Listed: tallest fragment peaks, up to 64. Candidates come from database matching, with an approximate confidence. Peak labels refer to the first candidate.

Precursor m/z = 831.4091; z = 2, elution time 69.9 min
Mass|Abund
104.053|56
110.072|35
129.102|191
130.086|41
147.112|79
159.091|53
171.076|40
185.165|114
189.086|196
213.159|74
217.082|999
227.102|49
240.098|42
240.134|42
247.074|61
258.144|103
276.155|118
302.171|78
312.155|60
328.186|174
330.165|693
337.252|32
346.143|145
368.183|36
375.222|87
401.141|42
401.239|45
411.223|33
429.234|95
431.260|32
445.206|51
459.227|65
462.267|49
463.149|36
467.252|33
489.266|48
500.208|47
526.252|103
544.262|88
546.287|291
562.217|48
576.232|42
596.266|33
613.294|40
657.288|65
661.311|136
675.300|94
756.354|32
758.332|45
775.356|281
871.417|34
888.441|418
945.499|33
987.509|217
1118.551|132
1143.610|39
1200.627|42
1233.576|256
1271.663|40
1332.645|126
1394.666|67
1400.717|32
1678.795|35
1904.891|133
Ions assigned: 217.08 is b2, 330.17 is b3, 888.44 is y8, 546.29 is y5, 775.36 is y7, 1233.58 is y11, 987.51 is y9, 189.09 is a2, 129.10 is y1-H2O, 328.19 is internal IVD, 346.14 is internal VDM, 661.31 is y6, 1118.55 is y10, 1332.65 is y12, 276.16 is y2, 185.17 is internal IV-CO, 526.25 is b5-H2O, 258.14 is y2-H2O, 429.23 is b4, 675.30 is b6, 544.26 is b5, 375.22 is y3, 147.11 is y1, 302.17 is a3, 213.16 is internal IV, 459.23 is internal IVDM, 657.29 is b6-H2O, 247.07 is internal DM, 312.16 is b3-H2O, 104.05 is immonium M, 489.27 is y4, 401.24 is a4, 758.33 is y7-NH3, 401.14 is internal NDGN, 130.09 is y1-NH3, 871.42 is y8-NH3, 411.22 is b4-H2O, 756.35 is b7-H2O
Candidate: SEIVDMVLNDGNVEK (confidence 99%)
Formula: C69H116N18O27S
Calculated mass: 1660.7978 Da
Precursor error: +3.5 ppm
Explained intensity: 84%
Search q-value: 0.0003
Taxon: Mus musculus
Order taken from the database: S1-E2

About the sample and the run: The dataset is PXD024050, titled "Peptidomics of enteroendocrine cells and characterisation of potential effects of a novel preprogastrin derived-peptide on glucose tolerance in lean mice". Sample source (organism): Mus musculus. FACS-sorted cells or tissue homogenised in 6 M guanidine HCl, 80% acetonitrile precipitation, HLB µElution SPE, reduction and alkylation; nano-flow LC-MS/MS on Q Exactive Plus, data-dependent acquisition, PEAKS identification. The experiment did not involve protease digestion of the sample.